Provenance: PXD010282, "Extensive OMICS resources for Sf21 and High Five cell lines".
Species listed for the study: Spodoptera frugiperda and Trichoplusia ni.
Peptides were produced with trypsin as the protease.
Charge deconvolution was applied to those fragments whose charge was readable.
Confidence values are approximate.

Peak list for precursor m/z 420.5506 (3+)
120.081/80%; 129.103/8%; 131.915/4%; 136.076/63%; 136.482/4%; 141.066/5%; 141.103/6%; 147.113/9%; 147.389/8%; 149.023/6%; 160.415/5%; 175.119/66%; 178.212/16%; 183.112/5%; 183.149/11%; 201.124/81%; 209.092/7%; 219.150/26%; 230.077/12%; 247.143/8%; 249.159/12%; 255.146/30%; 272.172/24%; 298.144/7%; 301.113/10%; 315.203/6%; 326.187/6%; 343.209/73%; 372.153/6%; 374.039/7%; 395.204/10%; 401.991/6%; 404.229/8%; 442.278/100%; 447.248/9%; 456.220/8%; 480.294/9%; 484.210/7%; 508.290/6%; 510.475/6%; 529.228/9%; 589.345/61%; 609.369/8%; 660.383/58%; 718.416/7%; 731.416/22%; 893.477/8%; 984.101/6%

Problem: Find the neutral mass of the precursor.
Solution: 1258.630 Da, from (m/z − 1.00728) × 3.

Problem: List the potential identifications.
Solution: DLGGDAAAFVAPR (99%)

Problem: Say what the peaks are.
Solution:
ion	m/z
y1	175.119
y2	272.172
y3	343.209
y4	442.278
y5	589.345
y6	660.383
y7	731.416
b6	529.228
y2-NH3	255.146
a2	201.124
int FV-CO	219.150
int GGD	230.077
int FV	247.143
int GGDA	301.113
imm. F	120.081

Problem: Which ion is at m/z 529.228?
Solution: The peak at m/z 529.228 belongs to b6, i.e. the first 6 residues (DLGGDA), charge 1+.

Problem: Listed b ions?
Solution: b6.

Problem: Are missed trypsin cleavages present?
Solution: No missed sites.